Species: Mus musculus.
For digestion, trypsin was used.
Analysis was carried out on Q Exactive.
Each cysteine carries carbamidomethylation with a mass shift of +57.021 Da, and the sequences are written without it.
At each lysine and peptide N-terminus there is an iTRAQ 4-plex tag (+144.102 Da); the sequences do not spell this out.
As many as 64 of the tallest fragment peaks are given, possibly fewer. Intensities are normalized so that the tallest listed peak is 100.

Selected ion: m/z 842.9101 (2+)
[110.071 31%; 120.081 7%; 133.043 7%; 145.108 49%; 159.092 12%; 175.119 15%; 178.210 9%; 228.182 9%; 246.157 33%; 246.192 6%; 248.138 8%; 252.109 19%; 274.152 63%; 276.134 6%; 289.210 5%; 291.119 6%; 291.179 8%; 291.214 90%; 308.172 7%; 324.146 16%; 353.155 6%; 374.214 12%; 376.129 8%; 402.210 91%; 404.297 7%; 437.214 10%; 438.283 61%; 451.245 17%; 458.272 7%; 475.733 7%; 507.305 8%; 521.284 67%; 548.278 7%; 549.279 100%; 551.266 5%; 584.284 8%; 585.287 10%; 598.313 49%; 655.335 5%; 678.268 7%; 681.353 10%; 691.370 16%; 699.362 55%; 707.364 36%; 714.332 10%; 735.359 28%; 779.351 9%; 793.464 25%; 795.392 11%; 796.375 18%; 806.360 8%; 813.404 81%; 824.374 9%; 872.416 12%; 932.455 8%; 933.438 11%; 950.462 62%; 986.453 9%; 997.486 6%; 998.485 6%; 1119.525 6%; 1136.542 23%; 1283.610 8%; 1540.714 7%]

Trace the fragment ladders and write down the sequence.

Precursor: m/z 842.9101; charge: 2+; neutral mass: 1683.806 Da.

y ions read from the C-terminal end; the starting point is water plus a proton (19.018):
y1 291.214: +272.196 = K(+144.10)
y2 438.283: +147.069 = F
y3 598.313: +160.030 = C(+57.02)
y4 699.362: +101.049 = T
y5 813.404: +114.042 = N
y6 950.462: +137.058 = H
y7 1136.542: +186.080 = W
y8 1283.610: +147.068 = F
The gap from the last y ion to the whole peptide (MH+) is 401.20, which corresponds to a gap, perhaps A + W, or C(+57.02) + P, or E + Q, after taking off the terminal +144.10

b ions in order from the N-terminus, measured from a proton (1.007):
b1 274.152: +273.145 = E with the terminal +144.10
b2 402.210: +128.058 = Q
b3 549.279: +147.069 = F
b4 735.359: +186.080 = W
b5 872.416: +137.057 = H
b6 986.453: +114.037 = N

Match = EQFWHNTCFK, mass (calc.) = 1683.807 Da.

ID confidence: secure, 99%
Fragment annotation:
* 291.214 = y(1)
* 438.283 = y(2)
* 598.313 = y(3)
* 699.362 = y(4)
* 813.404 = y(5)
* 950.462 = y(6)
* 475.733 = y(6)++
* 1136.542 = y(7)
* 1283.610 = y(8)
* 274.152 = b(1)
* 402.210 = b(2)
* 549.279 = b(3)
* 735.359 = b(4)
* 872.416 = b(5)
* 986.453 = b(6)
* 681.353 = y(4)-H2O
* 795.392 = y(5)-H2O
* 796.375 = y(5)-NH3
* 932.455 = y(6)-H2O
* 933.438 = y(6)-NH3
* 1119.525 = y(7)-NH3
* 246.157 = a(1)
* 374.214 = a(2)
* 521.284 = a(3)
* 707.364 = a(4)
* 248.138 = internal QF-CO
* 252.109 = internal HN
* 276.134 = internal QF
* 324.146 = internal WH
* 353.155 = internal HNT
* 376.129 = internal NTC
* 110.071 = immonium H
* 120.081 = immonium F
* 133.043 = immonium C(cam)
* 159.092 = immonium W
* 145.108 = tag ion